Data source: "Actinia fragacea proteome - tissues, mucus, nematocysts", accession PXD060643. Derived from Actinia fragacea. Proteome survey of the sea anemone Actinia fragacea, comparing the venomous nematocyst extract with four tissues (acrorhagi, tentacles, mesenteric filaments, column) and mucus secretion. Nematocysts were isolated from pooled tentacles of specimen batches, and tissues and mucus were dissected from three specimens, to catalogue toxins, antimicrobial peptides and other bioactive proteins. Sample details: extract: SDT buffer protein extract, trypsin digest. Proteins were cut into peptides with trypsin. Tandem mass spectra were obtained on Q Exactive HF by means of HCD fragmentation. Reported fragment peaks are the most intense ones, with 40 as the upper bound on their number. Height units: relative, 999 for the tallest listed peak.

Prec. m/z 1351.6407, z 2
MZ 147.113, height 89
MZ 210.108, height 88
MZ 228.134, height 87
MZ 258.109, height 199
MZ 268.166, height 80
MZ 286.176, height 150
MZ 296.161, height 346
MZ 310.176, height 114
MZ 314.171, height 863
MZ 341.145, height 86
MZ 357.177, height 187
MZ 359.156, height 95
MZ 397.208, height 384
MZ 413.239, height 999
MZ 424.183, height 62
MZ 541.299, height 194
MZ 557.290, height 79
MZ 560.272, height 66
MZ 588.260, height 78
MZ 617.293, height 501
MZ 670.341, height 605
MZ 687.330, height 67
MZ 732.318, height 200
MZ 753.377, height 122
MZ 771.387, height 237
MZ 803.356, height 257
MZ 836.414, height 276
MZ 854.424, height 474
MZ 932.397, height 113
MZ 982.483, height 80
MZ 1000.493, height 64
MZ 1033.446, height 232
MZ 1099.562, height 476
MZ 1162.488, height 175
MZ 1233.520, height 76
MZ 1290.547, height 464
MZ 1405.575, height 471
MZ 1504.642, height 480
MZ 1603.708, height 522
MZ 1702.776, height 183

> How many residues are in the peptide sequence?
Its length is 25 residues.

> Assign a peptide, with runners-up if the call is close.
(+42.01)-ASIVQETTQVVVDGAETEADGYSYK
Estimated probability: 99%

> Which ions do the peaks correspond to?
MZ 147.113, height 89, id y1
MZ 210.108, height 88, id ?
MZ 228.134, height 87, id internal VQ
MZ 258.109, height 199, id internal QE
MZ 268.166, height 80, id ?
MZ 286.176, height 150, id a3
MZ 296.161, height 346, id b3-H2O
MZ 310.176, height 114, id y2
MZ 314.171, height 863, id b3
MZ 341.145, height 86, id internal QET-H2O
MZ 357.177, height 187, id internal VQE
MZ 359.156, height 95, id internal QET
MZ 397.208, height 384, id y3
MZ 413.239, height 999, id b4
MZ 424.183, height 62, id ?
MZ 541.299, height 194, id b5
MZ 557.290, height 79, id ?
MZ 560.272, height 66, id y4
MZ 588.260, height 78, id ?
MZ 617.293, height 501, id y5
MZ 670.341, height 605, id b6
MZ 687.330, height 67, id ?
MZ 732.318, height 200, id y6
MZ 753.377, height 122, id b7-H2O
MZ 771.387, height 237, id b7
MZ 803.356, height 257, id y7
MZ 836.414, height 276, id ?
MZ 854.424, height 474, id b8-H2O
MZ 932.397, height 113, id y8
MZ 982.483, height 80, id b9-H2O
MZ 1000.493, height 64, id b9
MZ 1033.446, height 232, id y9
MZ 1099.562, height 476, id b10
MZ 1162.488, height 175, id y10
MZ 1233.520, height 76, id y11
MZ 1290.547, height 464, id y12
MZ 1405.575, height 471, id y13
MZ 1504.642, height 480, id y14
MZ 1603.708, height 522, id y15
MZ 1702.776, height 183, id y16

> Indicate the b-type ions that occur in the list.
b3, b4, b5, b6, b7, b9 and b10.

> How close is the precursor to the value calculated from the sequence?
We calculate m/z 1351.6376, so the error is +2.3 ppm.

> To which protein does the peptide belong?
Uncharacterized protein LOC116306425 isoform X1 (LOC116306425, A0A6P8IYU9, Actinia tenebrosa), residues 2 to 26.

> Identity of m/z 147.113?
The ion observed at m/z 147.113 is y1. It represents the last residue (K), charge 1+.